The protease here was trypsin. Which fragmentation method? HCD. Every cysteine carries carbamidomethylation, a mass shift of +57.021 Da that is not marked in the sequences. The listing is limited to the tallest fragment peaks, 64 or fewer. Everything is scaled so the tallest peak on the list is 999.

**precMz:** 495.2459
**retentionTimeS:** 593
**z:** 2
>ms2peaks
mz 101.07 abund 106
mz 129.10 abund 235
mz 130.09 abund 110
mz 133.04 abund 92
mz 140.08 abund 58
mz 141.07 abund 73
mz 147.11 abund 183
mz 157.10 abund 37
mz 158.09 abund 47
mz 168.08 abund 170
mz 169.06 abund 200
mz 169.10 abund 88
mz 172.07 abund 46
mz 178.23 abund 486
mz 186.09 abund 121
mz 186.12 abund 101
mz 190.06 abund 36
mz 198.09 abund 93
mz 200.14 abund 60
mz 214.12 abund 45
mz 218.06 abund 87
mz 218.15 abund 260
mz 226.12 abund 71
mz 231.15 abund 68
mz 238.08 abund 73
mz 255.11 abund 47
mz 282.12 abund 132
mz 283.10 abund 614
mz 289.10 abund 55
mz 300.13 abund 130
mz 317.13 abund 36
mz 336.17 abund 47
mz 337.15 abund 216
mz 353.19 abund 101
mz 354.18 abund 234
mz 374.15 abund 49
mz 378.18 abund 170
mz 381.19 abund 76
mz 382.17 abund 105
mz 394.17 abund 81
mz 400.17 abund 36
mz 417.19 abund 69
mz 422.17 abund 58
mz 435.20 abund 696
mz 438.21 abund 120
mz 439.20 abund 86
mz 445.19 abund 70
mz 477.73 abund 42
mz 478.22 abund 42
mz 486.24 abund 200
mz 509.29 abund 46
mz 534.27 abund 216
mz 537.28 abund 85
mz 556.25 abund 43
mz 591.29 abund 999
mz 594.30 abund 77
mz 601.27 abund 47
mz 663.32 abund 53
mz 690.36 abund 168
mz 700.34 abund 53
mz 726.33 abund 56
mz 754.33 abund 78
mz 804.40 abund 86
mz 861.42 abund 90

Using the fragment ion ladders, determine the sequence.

Precursor m/z 495.2459, charge 2+, neutral mass 988.477 Da.

Reading from the C-terminal end, the y series starts at water plus a proton (19.018):
y1 147.11: +128.09 = K
y2 218.15: +71.04 = A
y3 378.18: +160.03 = C(+57.02)
y4 435.20: +57.02 = G
y5 534.27: +99.07 = V
y6 591.29: +57.02 = G
y7 690.36: +99.07 = V
y8 804.40: +114.04 = N
y9 861.42: +57.02 = G
From the last y ion up to MH+: 128.06 = Q

Reading from the N-terminal end, the b series starts at a proton (1.007):
b2 186.09: +185.08 = tentatively A + N, or G + Q, order unknown
b3 300.13: +114.04 = N

The matching peptide is QGNVGVGCAK; 988.476 Da is its calculated mass.

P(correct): 99%
Marked peaks:
101.07,a1
129.10,y1-H2O
130.09,y1-NH3
133.04,immonium C(cam)
147.11,y1
157.10,internal VG
158.09,a2
168.08,b2-H2O
169.06,b2-NH3
172.07,internal GN
186.09,b2
186.12,internal NV-CO
190.06,internal GC-CO
200.14,y2-H2O
214.12,internal NV
218.06,internal GC
218.15,y2
282.12,b3-H2O
283.10,b3-NH3
289.10,internal GCA
300.13,b3
317.13,internal VGC
374.15,internal GVGC
378.18,y3
381.19,b4-H2O
382.17,b4-NH3
417.19,y4-H2O
435.20,y4
438.21,b5-H2O
439.20,b5-NH3
486.24,parent-H2O++
534.27,y5
537.28,b6-H2O
591.29,y6
594.30,b7-H2O
690.36,y7
754.33,b8-H2O
804.40,y8
861.42,y9